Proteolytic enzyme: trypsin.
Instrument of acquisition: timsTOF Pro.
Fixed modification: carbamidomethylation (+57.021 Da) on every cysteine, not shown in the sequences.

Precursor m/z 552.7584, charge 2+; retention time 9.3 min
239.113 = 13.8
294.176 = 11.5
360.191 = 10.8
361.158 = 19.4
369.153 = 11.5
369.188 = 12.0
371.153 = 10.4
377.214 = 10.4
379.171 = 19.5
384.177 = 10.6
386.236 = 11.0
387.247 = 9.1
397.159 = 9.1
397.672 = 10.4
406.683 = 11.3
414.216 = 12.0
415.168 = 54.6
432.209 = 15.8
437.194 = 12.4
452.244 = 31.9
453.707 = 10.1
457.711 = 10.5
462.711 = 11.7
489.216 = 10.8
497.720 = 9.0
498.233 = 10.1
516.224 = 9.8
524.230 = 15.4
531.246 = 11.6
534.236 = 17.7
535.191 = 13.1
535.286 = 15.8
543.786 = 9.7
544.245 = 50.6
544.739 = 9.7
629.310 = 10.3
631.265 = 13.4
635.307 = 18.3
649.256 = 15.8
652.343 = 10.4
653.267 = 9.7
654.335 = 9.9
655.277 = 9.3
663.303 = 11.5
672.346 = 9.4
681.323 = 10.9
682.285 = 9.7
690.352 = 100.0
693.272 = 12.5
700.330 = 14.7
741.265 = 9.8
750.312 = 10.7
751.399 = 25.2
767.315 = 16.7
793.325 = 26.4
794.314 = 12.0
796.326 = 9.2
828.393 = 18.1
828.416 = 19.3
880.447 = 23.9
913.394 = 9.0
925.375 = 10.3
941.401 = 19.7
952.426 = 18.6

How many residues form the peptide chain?
9 amino acid residues.

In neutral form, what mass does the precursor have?
By the relation M = (m/z − 1.00728) × 2, M is 1103.502 Da.

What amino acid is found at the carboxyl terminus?
The residue is lysine (K).

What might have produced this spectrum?
YNHHTGTFK
Match probability: 90%

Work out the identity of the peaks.
ion	m/z
y2 +FK	294.18
y4 +GT	452.24
y6 +HT	690.35
y7^2+ +H	414.22
b3 +YNH	415.17
b5 +HT	653.27
y3-H2O	377.21
y5-H2O	535.29
y6-H2O	672.35
y8-NH3^2+	462.71
b3-H2O	397.16
b4-NH3	535.19
b6-NH3	693.27
b7-H2O	793.33
b7-NH3	794.31
b7-NH3^2+	397.67
b8-NH3	941.40
parent-NH3^2+	544.25
internal-HT	239.11

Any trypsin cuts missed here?
There are none.

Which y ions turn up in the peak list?
y2, y4, y6 and y7.

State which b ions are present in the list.
b3 and b5.

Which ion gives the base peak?
m/z 690.352 is assigned as y6, that is, the last 6 residues (HTGTFK), charge 1+.